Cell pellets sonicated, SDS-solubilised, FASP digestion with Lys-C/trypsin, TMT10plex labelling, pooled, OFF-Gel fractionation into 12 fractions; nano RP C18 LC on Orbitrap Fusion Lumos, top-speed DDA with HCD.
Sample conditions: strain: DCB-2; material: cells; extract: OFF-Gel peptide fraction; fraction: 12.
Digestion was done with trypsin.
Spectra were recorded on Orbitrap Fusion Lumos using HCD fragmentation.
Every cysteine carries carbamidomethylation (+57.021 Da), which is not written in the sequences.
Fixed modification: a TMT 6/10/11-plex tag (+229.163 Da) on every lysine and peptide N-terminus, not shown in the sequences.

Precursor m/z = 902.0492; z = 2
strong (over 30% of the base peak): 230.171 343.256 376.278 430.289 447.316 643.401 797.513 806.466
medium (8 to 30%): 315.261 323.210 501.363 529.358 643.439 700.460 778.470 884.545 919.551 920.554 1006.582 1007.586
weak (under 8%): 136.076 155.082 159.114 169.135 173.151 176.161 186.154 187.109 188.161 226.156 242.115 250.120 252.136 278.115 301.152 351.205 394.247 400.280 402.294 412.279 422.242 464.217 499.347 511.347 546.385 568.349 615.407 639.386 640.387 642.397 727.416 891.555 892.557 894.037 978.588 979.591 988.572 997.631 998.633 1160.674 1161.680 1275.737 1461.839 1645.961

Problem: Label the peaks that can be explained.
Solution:
mz,ion
376.278,y1 +K
447.316,y2 +A
546.385,y3 +V
643.439,y4 +P
700.460,y5 +G
797.513,y6 +P
884.545,y7 +S
997.631,y8 +I
343.256,b1 +I
430.289,b2 +S
529.358,b3 +V
643.401,b4 +N
806.466,b5 +Y
919.551,b6 +I
1006.582,b7 +S
412.279,b2-H2O
511.347,b3-H2O
988.572,b7-H2O
315.261,a1
402.294,a2
501.363,a3
615.407,a4
778.470,a5
891.555,a6
978.588,a7
155.082,int(PG)
159.114,int(SV-CO)
187.109,int(SV)
242.115,int(SPG)
250.120,int(NY-CO)
252.136,int(PGP)
278.115,int(NY)
301.152,int(SVN)
351.205,int(PGPV)
422.242,int(PGPVA)
464.217,int(SVNY)
136.076,Y immonium
230.171,cleaved tag
920.554,b6 iso1
979.591,a7 iso1
1007.586,b7 iso1

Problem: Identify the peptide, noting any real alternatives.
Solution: ISVNYISPGPVAK (0.99)

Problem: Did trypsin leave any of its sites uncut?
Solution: There are none.

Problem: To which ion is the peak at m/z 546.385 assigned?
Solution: The peak at m/z 546.385 belongs to y3, i.e. the last 3 residues (VAK), charge 1+.